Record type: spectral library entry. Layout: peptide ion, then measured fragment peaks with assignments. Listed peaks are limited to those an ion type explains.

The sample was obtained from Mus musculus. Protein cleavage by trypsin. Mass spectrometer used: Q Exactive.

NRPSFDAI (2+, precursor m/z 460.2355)
120.081[49] <imm(F)>; 132.102[75] <y1>; 159.077[3] <internal-DA-CO>; 187.071[5] <internal-DA>; 203.139[18] <y2>; 254.125[12] <b2-NH3>; 271.151[20] <b2>; 359.169[7] <b6 2+>;
447.186[10] <internal-PSFD>; 455.237[8] <b4>; 574.307[7] <a5>; 602.301[8] <b5>; 717.331[100] <b6>; 788.369[40] <b7>
Confidence: very strong

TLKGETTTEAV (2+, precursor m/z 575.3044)
102.055[94] <imm(E)>; 118.087[86] <y1>; 185.092[11] <internal-TT-H2O>; 187.144[59] <a2>; 189.123[100] <y2>; 201.087[10] <internal-EA>; 203.103[12] <internal-TT>; 213.087[11] <internal-ET-H2O>;
215.138[22] <b2>; 231.097[25] <internal-ET>; 302.135[11] <internal-TEA>; 407.719[32] <b8-H2O 2+>; 472.242[24] <b9-H2O 2+>; 481.244[15] <b9 2+>; 529.298[12] <b5>; 630.346[19] <b6>;
713.377[12] <b7-H2O>; 731.395[25] <b7>; 814.429[42] <b8-H2O>; 832.439[32] <b8>; 943.468[16] <b9-H2O>; 961.482[43] <b9>; 1032.510[11] <b10>
Confidence: very strong

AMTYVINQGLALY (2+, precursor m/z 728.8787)
136.076[84] <imm(Y)>; 157.134[37] <internal-LA-CO>; 175.090[41] <a2>; 182.081[100] <y1>; 185.129[31] <internal-LA>; 203.085[48] <b2>; 237.122[15] <internal-TY-CO>; 243.109[25] <internal-NQ>;
265.119[17] <internal-TY>; 286.122[36] <b3-H2O>; 295.165[61] <y2>; 299.171[10] <internal-QGL>; 300.129[27] <internal-NQG>; 304.133[40] <b3>; 364.186[17] <internal-TYV>; 413.214[26] <internal-INQG>;
449.185[31] <b4-H2O>; 538.267[17] <a5>; 548.254[11] <b5-H2O>; 566.265[32] <b5>; 679.349[19] <b6>; 793.399[12] <b7>; 961.451[16] <b9-NH3>; 978.470[28] <b9>
Confidence: very strong

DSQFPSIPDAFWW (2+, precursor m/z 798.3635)
120.081[22] <imm(F)>; 159.092[100] <imm(W)>; 167.081[6] <internal-PS-H2O>; 185.056[7] <b2-H2O>; 185.092[6] <internal-PS>; 203.066[7] <b2>; 205.097[25] <y1>; 213.087[10] <internal-PD>;
216.098[5] <internal-SQ>; 280.165[6] <internal-PSI-H2O>; 284.124[35] <internal-PDA>; 298.175[5] <internal-PSI>; 306.160[5] <internal-FW-CO>; 313.114[31] <b3-H2O>; 331.124[44] <b3>; 334.155[12] <internal-FW>;
391.176[29] <y2>; 413.204[7] <internal-SIPD>; 431.192[38] <internal-PDAF>; 450.198[8] <a4>; 478.193[28] <b4>; 617.271[29] <internal-PDAFW>; 757.351[13] <b7-H2O>; 775.362[10] <b7>;
821.361[31] <y6>; 1118.530[8] <y9>
Confidence: very strong

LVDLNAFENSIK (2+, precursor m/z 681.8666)
120.081[10] <imm(F)>; 147.113[8] <y1>; 185.165[100] <a2>; 213.160[35] <b2>; 328.186[51] <b3>; 461.272[14] <y4>; 590.313[14] <y5>; 737.382[26] <y6>;
808.419[25] <y7>; 922.462[45] <y8>; 1035.540[17] <y9>; 1133.550[8] <y10-NH3>; 1150.570[70] <y10>
Confidence: very strong

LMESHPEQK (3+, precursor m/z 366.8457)
102.055[23] <imm(E)>; 104.053[32] <imm(M)>; 110.071[31] <imm(H)>; 129.102[100] <y1-H2O>; 130.086[20] <y1-NH3>; 147.113[29] <y1>; 217.137[25] <a2>; 251.137[6] <y4 2+>;
257.161[5] <y2-H2O>; 275.171[12] <y2>; 355.159[5] <internal-PEQ>; 363.183[16] <y6 2+>; 418.697[14] <y7-H2O 2+>; 427.704[5] <y7 2+>; 493.224[30] <y8 2+>; 501.264[45] <y4>;
725.355[6] <y6>; 854.396[6] <y7>
Confidence: very strong